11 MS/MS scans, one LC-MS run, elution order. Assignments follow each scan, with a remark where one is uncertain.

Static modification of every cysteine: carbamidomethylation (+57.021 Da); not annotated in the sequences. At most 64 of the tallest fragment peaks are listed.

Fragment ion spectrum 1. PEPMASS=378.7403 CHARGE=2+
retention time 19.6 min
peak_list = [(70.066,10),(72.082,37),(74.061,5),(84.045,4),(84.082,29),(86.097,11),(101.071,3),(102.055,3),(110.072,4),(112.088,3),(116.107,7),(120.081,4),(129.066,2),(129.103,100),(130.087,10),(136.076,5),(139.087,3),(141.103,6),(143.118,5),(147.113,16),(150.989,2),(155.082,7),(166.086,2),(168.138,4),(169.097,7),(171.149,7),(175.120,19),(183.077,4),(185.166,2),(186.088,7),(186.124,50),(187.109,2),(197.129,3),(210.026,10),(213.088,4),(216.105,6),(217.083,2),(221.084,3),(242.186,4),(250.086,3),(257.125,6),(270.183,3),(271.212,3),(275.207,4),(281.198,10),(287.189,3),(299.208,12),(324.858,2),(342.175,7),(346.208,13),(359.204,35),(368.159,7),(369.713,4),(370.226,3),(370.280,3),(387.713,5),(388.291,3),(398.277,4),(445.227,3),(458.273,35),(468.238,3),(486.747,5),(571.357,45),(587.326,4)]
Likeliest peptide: GKIVPSR
Est. probability: 0.30
Interpreted peaks:
m/z 70.066: immonium P
m/z 72.082: immonium V
m/z 84.082: immonium K-NH3
m/z 86.097: immonium L/I
m/z 112.088: immonium R-NH3
m/z 169.097: b2-NH3+
m/z 175.120: y1+
m/z 186.124: b2+
m/z 197.129: internal VP
m/z 242.186: internal KI
m/z 271.212: a3+
m/z 281.198: b3-H2O+
m/z 299.208: b3+
m/z 342.175: y3-NH3+
m/z 359.204: y3+
m/z 370.226: parent-NH3++
m/z 370.280: a4+
m/z 398.277: b4+
m/z 458.273: y4+
m/z 571.357: y5+

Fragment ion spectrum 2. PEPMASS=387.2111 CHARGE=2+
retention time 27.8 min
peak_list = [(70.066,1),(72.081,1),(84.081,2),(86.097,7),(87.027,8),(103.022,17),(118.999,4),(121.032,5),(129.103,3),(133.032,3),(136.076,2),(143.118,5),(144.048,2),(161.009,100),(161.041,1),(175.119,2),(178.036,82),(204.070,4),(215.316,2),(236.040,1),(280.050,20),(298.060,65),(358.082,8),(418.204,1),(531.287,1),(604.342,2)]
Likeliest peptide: ELLDGAR
Est. probability: 0.70
Interpreted peaks:
m/z 86.097: immonium L/I
m/z 175.119: y1+
m/z 418.204: y4+
m/z 531.287: y5+

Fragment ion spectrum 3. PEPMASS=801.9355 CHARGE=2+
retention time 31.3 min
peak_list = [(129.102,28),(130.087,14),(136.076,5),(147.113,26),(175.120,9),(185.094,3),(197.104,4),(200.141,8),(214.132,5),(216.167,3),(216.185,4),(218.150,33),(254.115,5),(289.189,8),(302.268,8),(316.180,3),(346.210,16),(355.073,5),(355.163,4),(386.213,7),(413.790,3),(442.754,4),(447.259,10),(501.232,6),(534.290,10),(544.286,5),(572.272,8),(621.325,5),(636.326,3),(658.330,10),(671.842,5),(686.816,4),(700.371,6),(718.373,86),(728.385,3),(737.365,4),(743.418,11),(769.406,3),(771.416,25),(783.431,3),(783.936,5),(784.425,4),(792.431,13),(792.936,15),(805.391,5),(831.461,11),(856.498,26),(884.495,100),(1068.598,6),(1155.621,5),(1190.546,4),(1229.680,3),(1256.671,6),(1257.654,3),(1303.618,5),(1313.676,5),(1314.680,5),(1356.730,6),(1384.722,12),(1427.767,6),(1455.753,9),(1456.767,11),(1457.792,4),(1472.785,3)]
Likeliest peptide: GR[Methyl]AAALSMVPTSTGAAK
Est. probability: 0.85
Mods: methylation on R2 | Calculated monoisotopic mass: 1601.8559 Da | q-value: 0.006
Interpreted peaks:
m/z 129.102: y1-H2O+
m/z 130.087: y1-NH3+
m/z 147.113: y1+
m/z 200.141: y2-H2O+
m/z 218.150: y2+
m/z 289.189: y3+
m/z 346.210: y4+
m/z 447.259: y5+
m/z 534.290: y6+
m/z 792.936: parent-H2O++
m/z 831.461: y9+
m/z 1257.654: b13+
m/z 1314.680: b14+
m/z 1456.767: b16+

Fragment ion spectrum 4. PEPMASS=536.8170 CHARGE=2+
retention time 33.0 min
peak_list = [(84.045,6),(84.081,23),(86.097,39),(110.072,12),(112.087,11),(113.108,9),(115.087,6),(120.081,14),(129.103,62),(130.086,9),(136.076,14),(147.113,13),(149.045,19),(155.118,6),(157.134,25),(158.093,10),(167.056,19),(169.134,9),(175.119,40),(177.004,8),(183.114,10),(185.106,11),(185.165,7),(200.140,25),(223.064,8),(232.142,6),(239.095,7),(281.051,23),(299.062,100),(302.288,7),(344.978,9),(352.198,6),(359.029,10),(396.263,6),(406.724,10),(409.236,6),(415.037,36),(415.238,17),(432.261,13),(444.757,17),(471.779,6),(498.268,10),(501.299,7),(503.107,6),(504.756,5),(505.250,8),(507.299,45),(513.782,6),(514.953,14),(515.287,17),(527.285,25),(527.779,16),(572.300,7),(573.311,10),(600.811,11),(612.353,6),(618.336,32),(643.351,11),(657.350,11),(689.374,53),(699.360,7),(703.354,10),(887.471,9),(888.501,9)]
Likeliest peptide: AALKAISGWR
Est. probability: 0.90
Mods: none | Calculated monoisotopic mass: 1071.6189 Da | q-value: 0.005
Interpreted peaks:
m/z 84.081: immonium K-NH3
m/z 86.097: immonium L/I
m/z 112.087: immonium R-NH3
m/z 115.087: a2+
m/z 158.093: y1-NH3+
m/z 175.119: y1+
m/z 409.236: y7++
m/z 501.299: y9++
m/z 505.250: y4+
m/z 618.336: y5+
m/z 689.374: y6+

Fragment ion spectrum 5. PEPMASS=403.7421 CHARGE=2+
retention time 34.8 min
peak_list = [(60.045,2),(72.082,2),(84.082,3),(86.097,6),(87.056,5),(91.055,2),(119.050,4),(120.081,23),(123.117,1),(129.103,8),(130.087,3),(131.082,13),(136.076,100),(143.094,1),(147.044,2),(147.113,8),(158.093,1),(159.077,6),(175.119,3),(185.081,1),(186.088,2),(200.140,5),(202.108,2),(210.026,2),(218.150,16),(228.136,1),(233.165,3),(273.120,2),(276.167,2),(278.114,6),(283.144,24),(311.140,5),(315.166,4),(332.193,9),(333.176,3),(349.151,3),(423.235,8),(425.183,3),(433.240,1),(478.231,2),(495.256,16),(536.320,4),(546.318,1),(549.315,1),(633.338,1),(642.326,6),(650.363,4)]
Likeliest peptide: none found

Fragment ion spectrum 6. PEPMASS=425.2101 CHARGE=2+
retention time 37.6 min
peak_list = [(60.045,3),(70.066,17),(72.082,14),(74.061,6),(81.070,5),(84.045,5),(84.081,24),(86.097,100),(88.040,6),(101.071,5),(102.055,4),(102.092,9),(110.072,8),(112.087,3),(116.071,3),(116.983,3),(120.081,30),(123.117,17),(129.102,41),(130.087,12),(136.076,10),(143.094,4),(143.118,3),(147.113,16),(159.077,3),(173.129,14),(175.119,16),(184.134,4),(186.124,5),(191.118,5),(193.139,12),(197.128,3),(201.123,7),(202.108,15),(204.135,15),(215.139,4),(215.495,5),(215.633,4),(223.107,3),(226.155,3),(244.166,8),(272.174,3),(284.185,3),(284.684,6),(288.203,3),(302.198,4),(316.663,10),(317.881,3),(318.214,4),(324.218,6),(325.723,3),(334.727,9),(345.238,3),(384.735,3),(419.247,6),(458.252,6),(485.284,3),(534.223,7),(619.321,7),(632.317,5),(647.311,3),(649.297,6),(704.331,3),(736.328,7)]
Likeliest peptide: TVDDMLR
Est. probability: 0.35
Interpreted peaks:
m/z 72.082: immonium V
m/z 74.061: a1+
m/z 86.097: immonium L/I
m/z 88.040: immonium D
m/z 112.087: immonium R-NH3
m/z 173.129: a2+
m/z 175.119: y1+
m/z 201.123: b2+
m/z 288.203: y2+
m/z 419.247: y3+
m/z 649.297: y5+

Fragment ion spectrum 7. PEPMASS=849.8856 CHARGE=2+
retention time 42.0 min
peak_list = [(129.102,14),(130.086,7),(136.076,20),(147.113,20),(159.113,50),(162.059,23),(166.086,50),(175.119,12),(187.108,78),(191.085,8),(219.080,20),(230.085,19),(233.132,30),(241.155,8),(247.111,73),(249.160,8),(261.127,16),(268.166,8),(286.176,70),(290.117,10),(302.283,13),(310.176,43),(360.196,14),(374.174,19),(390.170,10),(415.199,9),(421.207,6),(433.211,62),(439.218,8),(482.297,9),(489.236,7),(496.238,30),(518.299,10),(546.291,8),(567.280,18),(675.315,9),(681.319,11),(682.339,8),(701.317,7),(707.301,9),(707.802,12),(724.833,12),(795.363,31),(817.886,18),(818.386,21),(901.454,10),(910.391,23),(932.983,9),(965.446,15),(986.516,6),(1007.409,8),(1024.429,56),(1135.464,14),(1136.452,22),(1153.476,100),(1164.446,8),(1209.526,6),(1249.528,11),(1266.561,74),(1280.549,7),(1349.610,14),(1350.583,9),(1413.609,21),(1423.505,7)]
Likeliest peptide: not identified

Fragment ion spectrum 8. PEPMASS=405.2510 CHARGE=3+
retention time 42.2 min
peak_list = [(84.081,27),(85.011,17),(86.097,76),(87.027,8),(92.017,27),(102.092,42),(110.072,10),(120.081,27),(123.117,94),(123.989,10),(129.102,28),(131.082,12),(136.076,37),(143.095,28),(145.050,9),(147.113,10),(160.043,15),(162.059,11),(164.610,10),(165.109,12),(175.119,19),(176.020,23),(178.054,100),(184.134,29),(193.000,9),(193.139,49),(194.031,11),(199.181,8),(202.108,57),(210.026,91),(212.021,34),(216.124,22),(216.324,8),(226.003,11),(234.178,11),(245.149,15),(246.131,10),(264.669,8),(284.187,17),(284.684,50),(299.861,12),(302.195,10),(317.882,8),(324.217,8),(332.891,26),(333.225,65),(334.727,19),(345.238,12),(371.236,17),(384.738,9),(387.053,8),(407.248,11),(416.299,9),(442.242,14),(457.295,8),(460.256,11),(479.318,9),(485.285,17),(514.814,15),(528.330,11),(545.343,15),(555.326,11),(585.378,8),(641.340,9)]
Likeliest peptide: RQIAVTELKR
Est. probability: 0.25
Interpreted peaks:
m/z 84.081: immonium K-NH3
m/z 86.097: immonium L/I
m/z 175.119: y1+
m/z 284.684: b5++
m/z 416.299: y3+
m/z 545.343: y4+

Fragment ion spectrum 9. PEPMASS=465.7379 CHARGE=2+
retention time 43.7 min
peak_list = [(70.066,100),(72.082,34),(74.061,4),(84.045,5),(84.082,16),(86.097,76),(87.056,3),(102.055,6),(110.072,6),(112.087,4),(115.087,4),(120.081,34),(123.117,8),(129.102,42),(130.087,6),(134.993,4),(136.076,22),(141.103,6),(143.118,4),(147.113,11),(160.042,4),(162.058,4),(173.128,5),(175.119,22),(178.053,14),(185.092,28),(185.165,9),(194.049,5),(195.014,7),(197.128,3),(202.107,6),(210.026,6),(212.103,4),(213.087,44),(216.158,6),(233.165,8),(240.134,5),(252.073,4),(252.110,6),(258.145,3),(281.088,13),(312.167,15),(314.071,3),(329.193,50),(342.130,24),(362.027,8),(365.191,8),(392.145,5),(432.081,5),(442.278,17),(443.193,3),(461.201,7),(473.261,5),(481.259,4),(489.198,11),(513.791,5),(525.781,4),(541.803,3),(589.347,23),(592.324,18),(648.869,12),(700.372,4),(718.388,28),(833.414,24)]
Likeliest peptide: unknown

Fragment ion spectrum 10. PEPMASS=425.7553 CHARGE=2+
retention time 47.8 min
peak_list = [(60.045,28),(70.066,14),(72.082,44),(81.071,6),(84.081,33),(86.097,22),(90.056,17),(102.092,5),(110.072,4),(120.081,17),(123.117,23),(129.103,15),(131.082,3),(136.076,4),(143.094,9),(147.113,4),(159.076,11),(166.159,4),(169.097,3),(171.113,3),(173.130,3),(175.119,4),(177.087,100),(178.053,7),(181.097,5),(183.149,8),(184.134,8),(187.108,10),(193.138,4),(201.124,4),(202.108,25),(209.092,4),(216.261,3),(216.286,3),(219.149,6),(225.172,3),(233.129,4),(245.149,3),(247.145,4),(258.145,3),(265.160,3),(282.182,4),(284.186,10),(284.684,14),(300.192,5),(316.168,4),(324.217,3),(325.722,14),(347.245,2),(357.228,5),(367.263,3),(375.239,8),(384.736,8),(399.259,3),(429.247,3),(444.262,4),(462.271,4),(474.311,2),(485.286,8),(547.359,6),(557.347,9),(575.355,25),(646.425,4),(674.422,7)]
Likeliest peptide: K[Methyl]FVSVVSA
Est. probability: 0.35
Interpreted peaks:
m/z 60.045: immonium S
m/z 72.082: immonium V
m/z 90.056: y1+
m/z 120.081: immonium F
m/z 159.076: y2-H2O+
m/z 177.087: y2+
m/z 258.145: y3-H2O+
m/z 547.359: a5+
m/z 557.347: b5-H2O+
m/z 575.355: b5+
m/z 646.425: a6+
m/z 674.422: b6+

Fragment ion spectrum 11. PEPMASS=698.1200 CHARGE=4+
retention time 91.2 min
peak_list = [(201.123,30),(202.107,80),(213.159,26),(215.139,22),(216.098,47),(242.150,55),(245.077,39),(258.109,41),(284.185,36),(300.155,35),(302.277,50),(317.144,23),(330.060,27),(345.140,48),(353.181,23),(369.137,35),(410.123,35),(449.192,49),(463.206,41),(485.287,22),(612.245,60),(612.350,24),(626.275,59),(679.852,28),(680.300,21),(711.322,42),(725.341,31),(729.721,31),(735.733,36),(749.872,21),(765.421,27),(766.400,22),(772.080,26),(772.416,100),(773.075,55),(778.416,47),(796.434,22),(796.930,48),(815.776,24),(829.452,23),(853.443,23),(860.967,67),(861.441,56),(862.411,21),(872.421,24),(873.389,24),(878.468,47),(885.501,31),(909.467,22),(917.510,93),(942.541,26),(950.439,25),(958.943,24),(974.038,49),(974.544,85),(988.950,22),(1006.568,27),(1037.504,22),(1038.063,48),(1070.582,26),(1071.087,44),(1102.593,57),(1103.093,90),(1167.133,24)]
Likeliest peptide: SAGELQEQLLELLREQFNLRM[Oxidation]QK
Est. probability: 0.90
Mods: oxidation on M21 | Calculated monoisotopic mass: 2788.4542 Da | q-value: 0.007
Interpreted peaks:
m/z 216.098: b3+
m/z 317.144: a4+
m/z 345.140: b4+
m/z 796.434: y12++
m/z 815.776: y19+++
m/z 860.967: y13++
m/z 885.501: y14-CH4SO++
m/z 917.510: y14++
m/z 974.038: y15++
m/z 974.544: y15++ M+1
m/z 1038.063: y16++
m/z 1102.593: y17++
m/z 1103.093: y17++ M+1

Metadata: Protein digestion was performed with trypsin. Which instrument and fragmentation? Q Exactive HF-X and HCD.